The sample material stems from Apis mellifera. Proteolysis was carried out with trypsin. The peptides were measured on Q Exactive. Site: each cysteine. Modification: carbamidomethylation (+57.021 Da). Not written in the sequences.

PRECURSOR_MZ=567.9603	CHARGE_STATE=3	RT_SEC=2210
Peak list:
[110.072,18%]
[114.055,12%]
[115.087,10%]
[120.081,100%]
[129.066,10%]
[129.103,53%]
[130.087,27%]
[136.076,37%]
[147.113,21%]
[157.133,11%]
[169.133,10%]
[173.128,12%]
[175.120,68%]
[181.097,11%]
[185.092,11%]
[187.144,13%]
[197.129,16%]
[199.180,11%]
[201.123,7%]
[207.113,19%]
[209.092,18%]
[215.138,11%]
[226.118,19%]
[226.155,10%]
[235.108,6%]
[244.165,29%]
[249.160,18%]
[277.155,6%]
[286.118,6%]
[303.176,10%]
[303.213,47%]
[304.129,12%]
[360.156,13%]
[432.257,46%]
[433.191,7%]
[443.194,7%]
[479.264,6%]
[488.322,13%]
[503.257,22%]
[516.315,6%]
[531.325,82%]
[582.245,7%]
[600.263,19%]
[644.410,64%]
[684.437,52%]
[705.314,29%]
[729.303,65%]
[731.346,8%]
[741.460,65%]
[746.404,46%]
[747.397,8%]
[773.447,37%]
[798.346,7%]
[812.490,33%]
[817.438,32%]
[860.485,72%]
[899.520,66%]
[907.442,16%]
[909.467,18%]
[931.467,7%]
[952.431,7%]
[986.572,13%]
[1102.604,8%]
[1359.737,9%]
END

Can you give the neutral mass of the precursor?
It comes to 1700.859 Da, via (m/z − 1.00728) × 3.

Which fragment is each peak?
* 175.120 = y1
* 303.213 = y2
* 432.257 = y3
* 531.325 = y4
* 644.410 = y5
* 773.447 = y6
* 860.485 = y7
* 1102.604 = y9
* 1359.737 = y11
* 114.055 = b1
* 600.263 = b5
* 729.303 = b6
* 582.245 = b5-18

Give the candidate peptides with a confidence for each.
[Acetyl]-ADNKEEISELVEKR [very high]

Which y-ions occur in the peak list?
y1, y2, y3, y4, y5, y6, y7, y9 and y11.

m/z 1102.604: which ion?
That's y9 at m/z 1102.604, in other words the last 9 residues (EISELVEKR), charge 1+.